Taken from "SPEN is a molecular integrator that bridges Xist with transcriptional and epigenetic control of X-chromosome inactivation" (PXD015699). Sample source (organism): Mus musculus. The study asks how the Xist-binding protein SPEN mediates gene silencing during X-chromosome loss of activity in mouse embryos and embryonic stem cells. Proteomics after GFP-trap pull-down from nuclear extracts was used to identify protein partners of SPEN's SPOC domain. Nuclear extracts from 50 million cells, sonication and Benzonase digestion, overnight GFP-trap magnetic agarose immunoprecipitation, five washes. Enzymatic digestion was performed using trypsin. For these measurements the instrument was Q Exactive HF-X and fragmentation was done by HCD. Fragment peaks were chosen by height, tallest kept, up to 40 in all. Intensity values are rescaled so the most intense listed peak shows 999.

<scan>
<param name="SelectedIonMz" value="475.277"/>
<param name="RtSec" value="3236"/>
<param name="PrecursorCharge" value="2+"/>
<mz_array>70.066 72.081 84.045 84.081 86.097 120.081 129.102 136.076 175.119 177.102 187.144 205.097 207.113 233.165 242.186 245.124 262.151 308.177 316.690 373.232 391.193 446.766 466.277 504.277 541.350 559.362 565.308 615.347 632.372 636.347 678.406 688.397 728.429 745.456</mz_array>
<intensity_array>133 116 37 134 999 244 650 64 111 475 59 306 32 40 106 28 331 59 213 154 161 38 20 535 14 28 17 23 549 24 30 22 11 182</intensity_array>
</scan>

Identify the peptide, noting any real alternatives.
#1 GFIKLESR	99%

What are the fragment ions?
  175.119 y1
  262.151 y2
  391.193 y3
  504.277 y4
  632.372 y5
  316.690 y5++
  745.456 y6
  373.232 y6++
  446.766 y7++
  205.097 b2
  559.362 b5
  688.397 b6
  245.124 y2-NH3
  615.347 y5-NH3
  308.177 y5-NH3++
  728.429 y6-NH3
  541.350 b5-H2O
  177.102 a2
  466.277 parent-H2O++
  242.186 IK internal
  84.045 imm E-H2O
  84.081 imm K-NH3
  86.097 imm L/I
  120.081 imm F

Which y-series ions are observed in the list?
y1, y2, y3, y4, y5, y6 and y7.